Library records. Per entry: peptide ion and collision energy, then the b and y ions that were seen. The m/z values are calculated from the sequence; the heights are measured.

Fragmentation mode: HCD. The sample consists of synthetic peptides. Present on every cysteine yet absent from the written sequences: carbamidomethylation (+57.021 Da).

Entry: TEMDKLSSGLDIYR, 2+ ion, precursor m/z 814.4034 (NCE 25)
175.119	7	y(1)
231.098	30	b(2)
338.182	5	y(2)
362.138	5	b(3)
451.266	20	y(3)
477.165	18	b(4)
566.293	6	y(4)
576.325	24	y(10)(2+)
605.260	16	b(5)
633.838	16	y(11)(2+)
679.377	3	y(5)
699.358	62	y(12)(2+)
718.344	45	b(6)
736.399	19	y(6)
763.880	8	y(13)(2+)
823.431	31	y(7)
892.408	3	b(8)
910.463	100	y(8)
1023.547	63	y(9)
1151.642	13	y(10)
1177.541	16	b(11)
1266.669	13	y(11)
1290.625	2	b(12)
1397.709	8	y(12)
1453.688	3	b(13)

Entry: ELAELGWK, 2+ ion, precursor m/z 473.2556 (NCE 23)
147.113	18	y(1)
243.134	18	b(2)
314.171	8	b(3)
316.674	1	y(5)(2+)
333.192	10	y(2)
352.192	41	y(6)(2+)
390.214	95	y(3)
408.734	5	y(7)(2+)
443.214	1	b(4)
503.298	100	y(4)
556.298	1	b(5)
613.319	1	b(6)
632.340	48	y(5)
703.377	92	y(6)
816.461	2	y(7)

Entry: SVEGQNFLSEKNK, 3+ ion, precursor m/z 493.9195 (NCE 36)
147.113	18	y(1)
187.108	61	b(2)
261.156	60	y(2)
303.166	4	y(5)(2+)
316.150	4	b(3)
359.708	1	y(6)(2+)
389.251	37	y(3)
433.243	4	y(7)(2+)
490.264	6	y(8)(2+)
518.293	19	y(4)
554.293	4	y(9)(2+)
582.804	10	y(10)(2+)
605.325	100	y(5)
615.273	5	b(6)
647.325	9	y(11)(2+)
696.859	1	y(12)(2+)
718.409	70	y(6)
865.478	34	y(7)
979.521	31	y(8)
1164.601	1	y(10)

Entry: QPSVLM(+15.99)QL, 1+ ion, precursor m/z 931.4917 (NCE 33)
226.119	21	b(2)
260.160	66	y(2)
313.151	19	b(3)
407.196	100	y(3)
412.219	16	b(4)
520.280	18	y(4)
525.303	18	b(5)
672.339	19	b(6)
800.397	14	b(7)
803.433	22	y(7)

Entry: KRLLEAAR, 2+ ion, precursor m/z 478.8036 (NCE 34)
175.119	100	y(1)
246.156	5	y(2)
285.203	7	b(2)
317.193	20	y(3)
391.748	3	b(7)(2+)
414.756	17	y(7)(2+)
446.236	3	y(4)
559.320	14	y(5)
640.414	14	b(5)
672.404	30	y(6)
711.451	6	b(6)
782.488	17	b(7)
828.505	8	y(7)

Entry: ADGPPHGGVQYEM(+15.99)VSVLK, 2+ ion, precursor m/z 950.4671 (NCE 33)
147.113	53	y(1)
244.093	19	b(3)
260.197	100	y(2)
341.146	22	b(4)
359.265	29	y(3)
438.198	6	b(5)
446.297	63	y(4)
540.249	13	b(11)(2+)
545.366	17	y(5)
575.257	56	b(6)
604.770	33	b(12)(2+)
632.279	28	b(7)
678.288	53	b(13)(2+)
689.300	18	b(8)
692.401	10	y(6)
731.872	5	y(13)(2+)
771.338	19	b(15)(2+)
780.398	14	y(14)(2+)
788.369	37	b(9)
828.924	30	y(15)(2+)
857.435	92	y(16)(2+)
914.949	6	y(17)(2+)
916.427	65	b(10)
984.507	12	y(8)
1079.490	36	b(11)
1112.566	14	y(9)
1208.533	53	b(12)
1268.656	7	y(11)
1325.677	39	y(12)
1355.568	20	b(13)
1462.736	7	y(13)
1559.789	16	y(14)

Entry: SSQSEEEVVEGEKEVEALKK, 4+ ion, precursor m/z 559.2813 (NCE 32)
147.113	14	y(1)
175.071	14	b(2)
275.208	11	y(2)
303.130	3	b(3)
388.292	5	y(3)
390.162	6	b(4)
420.566	2	y(11)(3+)
453.589	15	y(12)(3+)
459.329	12	y(4)
472.792	7	y(8)(2+)
486.612	4	y(13)(3+)
519.205	4	b(5)
537.314	4	y(9)(2+)
565.824	50	y(10)(2+)
588.372	8	y(5)
630.346	83	y(11)(2+)
644.665	3	y(17)(3+)
648.247	7	b(6)
679.880	100	y(12)(2+)
687.440	5	y(6)
729.414	28	y(13)(2+)
777.290	14	b(7)
793.935	18	y(14)(2+)
816.483	7	y(7)
858.457	24	y(15)(2+)
876.358	7	b(8)
922.978	5	y(16)(2+)
944.578	5	y(8)
966.494	4	y(17)(2+)
1130.642	3	y(10)
1259.684	2	y(11)

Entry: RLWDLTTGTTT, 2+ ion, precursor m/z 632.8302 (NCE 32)
120.066	28	y(1)
221.113	62	y(2)
270.192	5	b(2)
322.161	3	y(3)
393.219	5	b(6)(2+)
456.272	10	b(3)
472.253	2	b(8)(2+)
480.230	5	y(5)
522.777	5	b(9)(2+)
571.299	74	b(4)
573.301	7	b(10)(2+)
581.278	3	y(6)
684.383	53	b(5)
785.430	79	b(6)
886.478	55	b(7)
943.500	100	b(8)
1044.547	88	b(9)
1145.595	17	b(10)

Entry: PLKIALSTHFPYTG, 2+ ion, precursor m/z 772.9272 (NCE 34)
177.087	28	y(2)
211.144	100	b(2)
339.239	71	b(3)
340.150	16	y(3)
437.203	98	y(4)
452.323	69	b(4)
481.295	38	b(9)(2+)
523.360	55	b(5)
554.829	21	b(10)(2+)
584.271	48	y(5)
636.444	24	b(6)
667.859	10	y(12)(2+)
684.887	15	b(12)(2+)
721.330	17	y(6)
822.378	11	y(7)
824.524	14	b(8)
909.410	18	y(8)
961.583	38	b(9)
1022.494	21	y(9)
1093.531	40	y(10)
1108.651	55	b(10)
1206.615	40	y(11)
1334.710	12	y(12)

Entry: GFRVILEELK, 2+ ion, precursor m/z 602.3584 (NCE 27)
147.113	56	y(1)
205.097	2	b(2)
260.197	96	y(2)
361.198	6	b(3)
389.239	18	y(3)
408.242	5	b(7)(2+)
460.267	3	b(4)
472.764	16	b(8)(2+)
518.282	8	y(4)
529.306	3	b(9)(2+)
573.351	11	b(5)
631.366	8	y(5)
686.435	12	b(6)
744.450	4	y(6)
815.477	28	b(7)
843.519	5	y(7)
944.520	100	b(8)
1057.604	45	b(9)

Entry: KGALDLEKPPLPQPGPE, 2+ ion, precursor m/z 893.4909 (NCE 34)
148.060	1	y(1)
186.124	2	b(2)
245.113	57	y(2)
257.161	4	b(3)
302.135	24	y(3)
370.245	8	b(4)
399.187	100	y(4)
476.777	1	b(9)(2+)
485.272	12	b(5)
525.303	1	b(10)(2+)
527.246	2	y(5)
581.845	4	b(11)(2+)
598.356	7	b(6)
624.299	10	y(6)
630.372	3	b(12)(2+)
694.401	6	b(13)(2+)
727.398	13	b(7)
737.383	1	y(7)
742.927	2	b(14)(2+)
771.438	3	b(15)(2+)
834.436	1	y(8)
855.493	22	b(8)
931.488	17	y(9)
952.546	3	b(9)
1049.599	1	b(10)
1059.583	4	y(10)
1162.683	9	b(11)
1188.626	2	y(11)
1259.736	1	b(12)
1301.710	2	y(12)
1387.794	8	b(13)
1416.737	2	y(13)
1529.821	1	y(14)